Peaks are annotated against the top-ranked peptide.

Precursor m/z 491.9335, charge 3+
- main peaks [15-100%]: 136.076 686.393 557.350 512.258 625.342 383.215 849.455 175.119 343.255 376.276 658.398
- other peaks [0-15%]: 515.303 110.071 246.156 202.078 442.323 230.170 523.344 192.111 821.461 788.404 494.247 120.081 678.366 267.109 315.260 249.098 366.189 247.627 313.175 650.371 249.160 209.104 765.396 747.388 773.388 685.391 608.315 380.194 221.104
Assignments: y1 +R = 175.12, y2 +A = 246.16, y3 +H = 383.22, y3++ = 192.11, y4 +E = 512.26, y5 +L = 625.34, y5++ = 313.18, y6 +Y = 788.40, b1 +[TMT6plex]-I = 343.26, b2 +V = 442.32, b3 +D = 557.35, b4 +E = 686.39, b5 +Y = 849.46, y3-NH3 = 366.19, y4-H2O = 494.25, y4-H2O++ = 247.63, y5-NH3 = 608.32, a1 = 315.26, a4 = 658.40, a5 = 821.46, HA internal = 209.10, EH-H2O internal = 249.10, EH internal = 267.11, LEH internal = 380.19, immonium H = 110.07, immonium Y = 136.08, whole tag = 230.17
Top candidate: [TMT6plex]-IVDEYLEHAR
How sure: 99%
Modifications: a TMT 6/10/11-plex tag on the N-terminus
Theoretical neutral mass: 1472.7826 Da
Matched intensity: 86%
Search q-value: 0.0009
Neutral mass: 1472.779 Da
Stretches of unproven order: none

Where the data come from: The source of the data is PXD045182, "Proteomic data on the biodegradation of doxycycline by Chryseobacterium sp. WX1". The biological material was derived from Chryseobacterium sp. P567. Recorded for this sample: strain: WX1; material: cells; time: 24 h; medium: doxycycline degradation medium. Digestion protease: trypsin. The measurements used Orbitrap Exploris 480 as the mass spectrometer and HCD for fragmentation.